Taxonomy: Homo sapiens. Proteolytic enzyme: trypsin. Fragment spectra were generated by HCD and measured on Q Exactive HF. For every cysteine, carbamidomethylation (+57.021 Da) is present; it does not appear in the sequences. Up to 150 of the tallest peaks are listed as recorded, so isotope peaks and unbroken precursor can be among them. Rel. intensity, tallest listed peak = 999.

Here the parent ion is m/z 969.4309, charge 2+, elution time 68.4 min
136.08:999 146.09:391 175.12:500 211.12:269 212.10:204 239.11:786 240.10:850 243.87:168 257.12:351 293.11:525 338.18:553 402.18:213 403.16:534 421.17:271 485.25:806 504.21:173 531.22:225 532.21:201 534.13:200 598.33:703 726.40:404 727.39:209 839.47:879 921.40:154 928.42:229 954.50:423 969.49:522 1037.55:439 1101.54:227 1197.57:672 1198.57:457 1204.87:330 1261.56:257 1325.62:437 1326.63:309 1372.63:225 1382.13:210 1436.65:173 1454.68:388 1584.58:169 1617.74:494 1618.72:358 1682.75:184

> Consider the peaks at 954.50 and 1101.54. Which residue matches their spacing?
Gap: 147.04 | Match: methionine (M) with oxidation | Residue mass: 147.04

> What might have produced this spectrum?
QQYEQCM(+15.99)DLQLFYR
How sure: 0.99

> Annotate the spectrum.
175.12 y1, 338.18 y2, 485.25 y3, 598.33 y4, 726.40 y5, 839.47 y6, 954.50 y7, 1101.54 y8, 1261.56 y9, 257.12 b2, 1037.55 y8-CH4SO, 1197.57 y9-CH4SO, 1325.62 y10-CH4SO, 1454.68 y11-CH4SO, 1617.74 y12-CH4SO, 239.11 b2-H2O, 240.10 b2-NH3, 402.18 b3-H2O, 403.16 b3-NH3, 531.22 b4-H2O, 532.21 b4-NH3, 293.11 int(YE), 421.17 int(QYE), 504.21 int(M(+15.99)DLQ), 136.08 imm Y, 1198.57 y9-CH4SO 13C, 1326.63 y10-CH4SO 13C

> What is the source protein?
Spectrin alpha chain, non-erythrocytic 1 (SPTAN1, Q13813), residues 461 to 474.

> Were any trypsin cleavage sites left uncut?
No.